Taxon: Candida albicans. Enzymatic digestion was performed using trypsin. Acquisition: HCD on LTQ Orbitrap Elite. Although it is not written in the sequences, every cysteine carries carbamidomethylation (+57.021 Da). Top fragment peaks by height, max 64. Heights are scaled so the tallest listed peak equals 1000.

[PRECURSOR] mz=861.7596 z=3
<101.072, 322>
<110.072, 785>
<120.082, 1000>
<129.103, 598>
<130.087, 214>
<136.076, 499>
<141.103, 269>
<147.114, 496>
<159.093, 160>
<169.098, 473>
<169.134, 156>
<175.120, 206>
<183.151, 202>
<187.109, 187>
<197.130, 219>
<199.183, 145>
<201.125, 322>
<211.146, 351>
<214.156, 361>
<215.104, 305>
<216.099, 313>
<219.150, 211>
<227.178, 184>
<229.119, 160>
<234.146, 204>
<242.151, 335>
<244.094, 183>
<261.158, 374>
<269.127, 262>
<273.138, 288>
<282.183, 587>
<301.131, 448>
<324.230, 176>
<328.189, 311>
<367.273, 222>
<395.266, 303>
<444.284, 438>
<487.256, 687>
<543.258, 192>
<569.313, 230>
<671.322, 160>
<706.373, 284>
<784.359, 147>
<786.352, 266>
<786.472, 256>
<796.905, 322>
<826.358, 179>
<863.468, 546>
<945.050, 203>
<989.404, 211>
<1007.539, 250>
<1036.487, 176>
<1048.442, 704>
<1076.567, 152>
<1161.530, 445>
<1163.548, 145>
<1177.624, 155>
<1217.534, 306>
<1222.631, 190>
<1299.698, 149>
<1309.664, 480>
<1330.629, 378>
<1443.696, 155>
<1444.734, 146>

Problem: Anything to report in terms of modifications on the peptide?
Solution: No, there is none to report.

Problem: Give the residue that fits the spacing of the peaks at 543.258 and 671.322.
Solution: Here the gap is 128.064, a match for glutamine (Q) with its residue mass of 128.059.

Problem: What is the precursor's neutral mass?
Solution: 2582.257 Da, the result of (m/z minus 1.00728) times 3.

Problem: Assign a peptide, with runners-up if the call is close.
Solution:
1. HYLEQDFDLISSQSTLHAGFFK (confidence 0.99)

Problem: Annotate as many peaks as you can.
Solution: 147.114 -> y1 +K, 569.313 -> y5, 706.373 -> y6 +H, 1007.539 -> y9 +STL, 1222.631 -> y11 +SQ, 1309.664 -> y12 +S, 301.131 -> b2 +HY, 543.258 -> b4 +LE, 671.322 -> b5 +Q, 786.352 -> b6 +D, 1048.442 -> b8 +FD, 1161.530 -> b9 +L, 129.103 -> y1-H2O, 130.087 -> y1-NH3, 273.138 -> a2, 101.072 -> immonium Q, 110.072 -> immonium H, 120.082 -> immonium F, 136.076 -> immonium Y

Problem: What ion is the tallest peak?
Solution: m/z 120.082: immonium F, the immonium ion of phenylalanine.

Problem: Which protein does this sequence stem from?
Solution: RNA-binding protein RMD9, mitochondrial (RMD9, Q5A2V2), residues 383 to 404.

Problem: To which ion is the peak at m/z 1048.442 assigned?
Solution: The ion observed at m/z 1048.442 is b8. It represents the first 8 residues (HYLEQDFD), charge 1+.